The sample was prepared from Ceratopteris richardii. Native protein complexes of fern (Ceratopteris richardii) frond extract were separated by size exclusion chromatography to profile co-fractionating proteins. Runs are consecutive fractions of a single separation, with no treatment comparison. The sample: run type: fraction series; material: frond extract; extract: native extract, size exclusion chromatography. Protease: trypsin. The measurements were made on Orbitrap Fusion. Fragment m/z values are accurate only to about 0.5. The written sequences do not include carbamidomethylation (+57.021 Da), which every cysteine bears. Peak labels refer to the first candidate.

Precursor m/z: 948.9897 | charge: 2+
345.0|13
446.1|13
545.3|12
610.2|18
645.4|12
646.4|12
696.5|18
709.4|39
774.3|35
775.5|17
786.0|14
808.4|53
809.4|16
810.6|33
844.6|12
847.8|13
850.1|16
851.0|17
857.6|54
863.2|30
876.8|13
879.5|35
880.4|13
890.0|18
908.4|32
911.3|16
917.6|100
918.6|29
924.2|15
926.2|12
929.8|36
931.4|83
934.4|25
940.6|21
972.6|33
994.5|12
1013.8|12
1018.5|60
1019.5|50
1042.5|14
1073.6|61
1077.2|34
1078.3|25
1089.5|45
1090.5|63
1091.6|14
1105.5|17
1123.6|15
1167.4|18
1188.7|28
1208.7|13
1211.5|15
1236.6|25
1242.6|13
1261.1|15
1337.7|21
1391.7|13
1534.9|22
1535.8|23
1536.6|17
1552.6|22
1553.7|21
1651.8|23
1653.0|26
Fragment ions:
y6: 646.4
y7 +Q: 774.3
y9 +DE: 1018.5
y10 +A: 1089.5
y11 +V: 1188.7
y15 2+: 850.1
b6: 709.4
b7 +V: 808.4
b8 +A: 879.5
b9 +D: 994.5
b10 +E: 1123.6
b15: 1651.8
y12-NH3: 1242.6
b10-H2O: 1105.5
b14-NH3: 1535.8
y5 or y10 2+: 545.3
y7 M+1: 775.5
b7 M+1: 809.4
b8 M+1: 880.4
b15 M+1: 1653.0
Best match: VVFYEAVADEQTTVVAR
Estimated confidence: firm, 99%
Mods: none; Molecular formula: C85H133N21O28; Share of listed intensity explained: 31%; Backbone bonds with an ion: 8 of 16; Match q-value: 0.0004; Source protein: Uncharacterized protein (KP509_34G001900, A0A8T2QI90); Species: Ceratopteris richardii; Precursor neutral mass: 1895.965 Da; Residues whose order the peaks leave open: F3-A6, T12-V15, A16-R17